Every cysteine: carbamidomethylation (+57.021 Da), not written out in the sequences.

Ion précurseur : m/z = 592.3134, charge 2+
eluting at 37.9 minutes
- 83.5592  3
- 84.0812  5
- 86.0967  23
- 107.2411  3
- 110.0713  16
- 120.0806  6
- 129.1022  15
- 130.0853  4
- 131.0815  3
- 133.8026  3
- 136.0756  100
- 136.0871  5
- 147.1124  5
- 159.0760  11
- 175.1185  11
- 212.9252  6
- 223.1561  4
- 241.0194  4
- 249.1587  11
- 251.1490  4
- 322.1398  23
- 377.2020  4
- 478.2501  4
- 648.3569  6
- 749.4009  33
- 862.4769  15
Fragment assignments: {"84.0812": "imm K-NH3", "86.0967": "imm L/I", "129.1022": "y1-H2O", "130.0853": "y1-NH3", "131.0815": "a2", "136.0756": "imm Y", "147.1124": "y1", "159.0760": "b2", "322.1398": "b3", "377.2020": "y3", "478.2501": "y4", "648.3569": "y6", "749.4009": "y7"}
Potential peptides:
1. TGYITGITTEK, 99%
PTMs: none; Precursor error: -0.8 ppm; Cleavages seen: 7 of 10; Observed mass: 1182.612 Da

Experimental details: Sample organism: Microbacterium sp. The sample: strain: HG3. Proteolytic enzyme: trypsin. Instrument for these spectra: Q Exactive HF.